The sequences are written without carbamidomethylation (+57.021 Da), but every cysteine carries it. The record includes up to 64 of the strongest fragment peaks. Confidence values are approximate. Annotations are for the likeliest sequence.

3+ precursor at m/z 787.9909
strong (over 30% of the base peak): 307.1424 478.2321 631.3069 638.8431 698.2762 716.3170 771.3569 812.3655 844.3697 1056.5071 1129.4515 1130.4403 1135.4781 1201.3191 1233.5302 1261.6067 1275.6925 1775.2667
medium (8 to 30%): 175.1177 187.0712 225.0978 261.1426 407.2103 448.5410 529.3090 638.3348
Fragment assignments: 225.10 b(2), 307.14 y(2), 716.32 b(12)++, 844.37 b(7), 1129.45 y(8), 1233.53 b(10)
Leading candidate: HSFQDTQFQNPTWCDYCK
Estimated confidence: fairly high
Competing matches: none
Chemical formula: C103H140N28O33S2; Monoisotopic mass: 2360.9579 Da; Mass error: -3.0 ppm; Backbone bonds with an ion: 5 of 17; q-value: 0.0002; Measured neutral mass: 2360.951 Da; Order not fixed by the main ion series: H1-S2, F3-Q7, F8-N10, P11-T12, W13-Y16, C17-K18

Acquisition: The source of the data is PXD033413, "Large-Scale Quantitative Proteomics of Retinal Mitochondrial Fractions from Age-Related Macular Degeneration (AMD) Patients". organism=Homo sapiens. Recorded for this sample: material: retinal pigment epithelium, organelle-enriched fraction; clinical group: early AMD (Minnesota Grading System stage 2). enzyme=trypsin. Mass spectrometer used: Orbitrap Fusion Lumos.